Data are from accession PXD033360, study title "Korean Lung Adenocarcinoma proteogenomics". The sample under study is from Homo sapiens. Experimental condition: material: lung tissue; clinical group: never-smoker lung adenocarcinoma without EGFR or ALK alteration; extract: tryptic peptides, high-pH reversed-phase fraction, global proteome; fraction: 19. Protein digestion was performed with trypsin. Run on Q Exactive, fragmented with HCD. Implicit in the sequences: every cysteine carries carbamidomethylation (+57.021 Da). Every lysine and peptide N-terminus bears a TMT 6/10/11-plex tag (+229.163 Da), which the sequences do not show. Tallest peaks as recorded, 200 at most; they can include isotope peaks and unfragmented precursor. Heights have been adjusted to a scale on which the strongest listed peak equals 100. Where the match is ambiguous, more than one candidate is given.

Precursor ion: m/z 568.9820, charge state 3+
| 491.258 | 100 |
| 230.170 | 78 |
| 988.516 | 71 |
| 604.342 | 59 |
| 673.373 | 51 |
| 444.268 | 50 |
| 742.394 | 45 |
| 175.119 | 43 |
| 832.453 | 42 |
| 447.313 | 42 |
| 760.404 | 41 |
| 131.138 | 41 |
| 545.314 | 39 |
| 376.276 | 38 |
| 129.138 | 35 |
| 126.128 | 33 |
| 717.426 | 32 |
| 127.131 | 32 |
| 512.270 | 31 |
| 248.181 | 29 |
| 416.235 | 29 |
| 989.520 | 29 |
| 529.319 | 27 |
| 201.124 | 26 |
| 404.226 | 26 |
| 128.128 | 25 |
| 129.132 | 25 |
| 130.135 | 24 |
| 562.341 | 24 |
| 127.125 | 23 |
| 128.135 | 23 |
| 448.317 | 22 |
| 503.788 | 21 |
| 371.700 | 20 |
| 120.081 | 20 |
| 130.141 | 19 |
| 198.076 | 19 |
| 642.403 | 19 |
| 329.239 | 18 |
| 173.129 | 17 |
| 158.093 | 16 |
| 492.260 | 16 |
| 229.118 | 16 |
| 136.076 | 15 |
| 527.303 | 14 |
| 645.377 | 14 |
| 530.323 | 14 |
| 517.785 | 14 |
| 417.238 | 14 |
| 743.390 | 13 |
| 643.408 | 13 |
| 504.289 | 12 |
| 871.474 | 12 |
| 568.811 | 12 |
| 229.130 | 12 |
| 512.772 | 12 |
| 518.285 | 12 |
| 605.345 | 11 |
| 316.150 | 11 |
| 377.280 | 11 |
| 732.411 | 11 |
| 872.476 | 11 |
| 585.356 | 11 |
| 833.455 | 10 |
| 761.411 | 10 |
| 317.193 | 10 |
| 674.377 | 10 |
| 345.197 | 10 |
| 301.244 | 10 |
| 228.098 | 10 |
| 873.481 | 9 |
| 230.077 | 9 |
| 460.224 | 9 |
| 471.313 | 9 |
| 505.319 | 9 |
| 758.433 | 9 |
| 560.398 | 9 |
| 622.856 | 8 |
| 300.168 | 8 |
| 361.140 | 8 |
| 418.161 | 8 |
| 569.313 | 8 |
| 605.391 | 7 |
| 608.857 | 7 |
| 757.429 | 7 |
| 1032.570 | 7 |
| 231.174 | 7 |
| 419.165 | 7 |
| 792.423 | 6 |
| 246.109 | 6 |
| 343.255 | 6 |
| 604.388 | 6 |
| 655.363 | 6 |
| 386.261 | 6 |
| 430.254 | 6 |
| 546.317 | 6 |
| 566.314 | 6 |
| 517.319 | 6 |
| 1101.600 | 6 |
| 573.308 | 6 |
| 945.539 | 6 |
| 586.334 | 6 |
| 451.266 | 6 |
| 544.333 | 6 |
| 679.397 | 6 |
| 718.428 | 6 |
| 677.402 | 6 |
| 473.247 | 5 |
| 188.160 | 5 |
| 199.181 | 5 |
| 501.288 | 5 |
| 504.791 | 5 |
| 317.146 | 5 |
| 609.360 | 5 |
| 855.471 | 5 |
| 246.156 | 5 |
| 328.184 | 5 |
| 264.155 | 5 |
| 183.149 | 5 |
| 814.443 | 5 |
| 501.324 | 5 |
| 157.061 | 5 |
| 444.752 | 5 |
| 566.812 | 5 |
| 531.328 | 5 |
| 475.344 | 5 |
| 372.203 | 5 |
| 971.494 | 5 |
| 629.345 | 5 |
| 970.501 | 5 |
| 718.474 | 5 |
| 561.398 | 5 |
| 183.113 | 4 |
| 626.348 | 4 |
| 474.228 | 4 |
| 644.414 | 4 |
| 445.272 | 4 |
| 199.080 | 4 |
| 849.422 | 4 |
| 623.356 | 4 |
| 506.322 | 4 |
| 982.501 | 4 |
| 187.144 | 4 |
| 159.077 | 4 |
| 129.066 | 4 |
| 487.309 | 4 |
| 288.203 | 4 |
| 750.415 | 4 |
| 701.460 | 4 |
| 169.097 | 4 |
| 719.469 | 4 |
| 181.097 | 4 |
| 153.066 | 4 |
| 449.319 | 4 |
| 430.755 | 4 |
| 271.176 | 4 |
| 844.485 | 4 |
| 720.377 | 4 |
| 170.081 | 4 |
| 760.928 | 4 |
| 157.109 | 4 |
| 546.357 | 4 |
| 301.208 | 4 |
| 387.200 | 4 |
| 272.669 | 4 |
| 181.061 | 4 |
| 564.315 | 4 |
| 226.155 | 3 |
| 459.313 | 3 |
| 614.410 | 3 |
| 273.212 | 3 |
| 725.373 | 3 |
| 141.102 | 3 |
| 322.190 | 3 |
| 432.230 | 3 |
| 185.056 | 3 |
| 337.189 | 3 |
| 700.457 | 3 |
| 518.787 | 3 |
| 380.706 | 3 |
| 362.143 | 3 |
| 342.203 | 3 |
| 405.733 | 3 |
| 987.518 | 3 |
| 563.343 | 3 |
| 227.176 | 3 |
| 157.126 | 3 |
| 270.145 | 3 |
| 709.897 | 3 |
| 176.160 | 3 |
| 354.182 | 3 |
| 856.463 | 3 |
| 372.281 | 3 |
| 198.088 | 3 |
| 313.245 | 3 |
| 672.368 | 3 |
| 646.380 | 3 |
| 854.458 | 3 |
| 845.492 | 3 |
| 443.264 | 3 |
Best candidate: VDTQSLDLLSSAAR (firm)
Modified residues: only the fixed ones; Elemental formula: C69[13C]4H126N19[15N]O26; Mass error: -0.9 ppm; Backbone bonds with an ion: 13 of 13; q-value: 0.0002; From protein: Prominin-2 (PROM2, Q8N271); Protein positions: 590-603; Organism: Homo sapiens; Measured neutral mass: 1703.924 Da; Residues the ladder does not order: none
Ion assignments: 175.119 y1; 246.156 y2; 317.193 y3; 404.226 y4; 491.258 y5; 604.342 y6; 717.426 y7; 832.453 y8; 945.539 y9; 1032.570 y10; 329.239 b1; 444.268 b2; 545.314 b3; 673.373 b4; 760.404 b5; 988.516 b7; 1101.600 b8; 157.109 y1-H2O; 158.093 y1-NH3; 229.130 y2-NH3; 300.168 y3-NH3; 387.200 y4-NH3; 473.247 y5-H2O; 474.228 y5-NH3; 586.334 y6-H2O; 814.443 y8-H2O; 527.303 b3-H2O; 655.363 b4-H2O; 742.394 b5-H2O; 855.471 b6-H2O; 856.463 b6-NH3; 970.501 b7-H2O; 971.494 b7-NH3; 301.244 a1; 517.319 a3; 645.377 a4; 732.411 a5; 159.077 SA internal; 173.129 SL-CO internal; 183.113 SL-H2O internal; 199.181 LL-CO internal; 201.124 SL internal; 227.176 LL internal; 228.098 SSA-H2O internal; 229.118 LD internal; 246.109 SSA internal; 316.150 SLD internal; 317.146 TQS internal; 342.203 LDL internal; 230.170 tag ion; 126.128 reporter; 127.125 reporter; 127.131 reporter; 128.128 reporter; 128.135 reporter; 129.132 reporter; 129.138 reporter; 130.135 reporter; 130.141 reporter; 131.138 reporter; 231.174 tag ion 13C; 445.272 b2 13C; 492.260 y5 13C; 546.317 b3 13C; 605.345 y6 13C; 646.380 a4 13C; 674.377 b4 13C; 718.428 y7 13C; 761.411 b5 13C; 833.455 y8 13C; 989.520 b7 13C